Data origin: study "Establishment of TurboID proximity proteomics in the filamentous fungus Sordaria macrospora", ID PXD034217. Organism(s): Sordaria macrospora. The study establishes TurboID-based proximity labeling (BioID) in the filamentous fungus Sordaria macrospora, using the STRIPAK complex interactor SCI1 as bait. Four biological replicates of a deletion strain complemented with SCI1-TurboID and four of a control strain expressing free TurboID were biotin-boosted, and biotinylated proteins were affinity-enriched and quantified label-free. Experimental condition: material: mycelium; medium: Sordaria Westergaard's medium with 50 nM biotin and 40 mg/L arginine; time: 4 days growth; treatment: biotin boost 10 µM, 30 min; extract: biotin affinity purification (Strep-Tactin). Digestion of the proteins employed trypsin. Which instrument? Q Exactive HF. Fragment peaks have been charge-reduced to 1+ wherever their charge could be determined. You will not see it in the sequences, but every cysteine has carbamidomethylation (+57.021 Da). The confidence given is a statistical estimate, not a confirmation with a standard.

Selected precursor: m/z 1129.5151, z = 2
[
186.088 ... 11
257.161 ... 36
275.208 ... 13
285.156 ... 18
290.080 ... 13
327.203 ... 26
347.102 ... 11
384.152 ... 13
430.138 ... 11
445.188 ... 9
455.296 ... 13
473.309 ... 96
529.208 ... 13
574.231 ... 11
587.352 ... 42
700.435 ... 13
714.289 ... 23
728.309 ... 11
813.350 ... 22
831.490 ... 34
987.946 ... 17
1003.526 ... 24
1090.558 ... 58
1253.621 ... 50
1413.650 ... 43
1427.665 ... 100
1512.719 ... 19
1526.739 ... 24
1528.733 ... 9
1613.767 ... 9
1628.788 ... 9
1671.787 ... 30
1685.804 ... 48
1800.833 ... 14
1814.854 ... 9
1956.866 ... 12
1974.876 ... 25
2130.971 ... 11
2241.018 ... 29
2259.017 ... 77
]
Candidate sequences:
1) AGGVCE[+14.0157]GTVCYSGDMLNPTKK (more likely than not)
Neutral mass: 2257.016 Da
Fragment annotation: y2 at 275.208, y4 at 473.309, y5 at 587.352, y6 at 700.435, y9 at 1003.526, y10 at 1090.558, y11 at 1253.621, y12 at 1413.650, y13 at 1512.719, y14 at 1613.767, b3 at 186.088, b4 at 285.156, b5 at 445.188, y4-H2O at 455.296, y17-NH3 at 1956.866, b8-H2O at 728.309, a4 at 257.161, internal-PTK at 327.203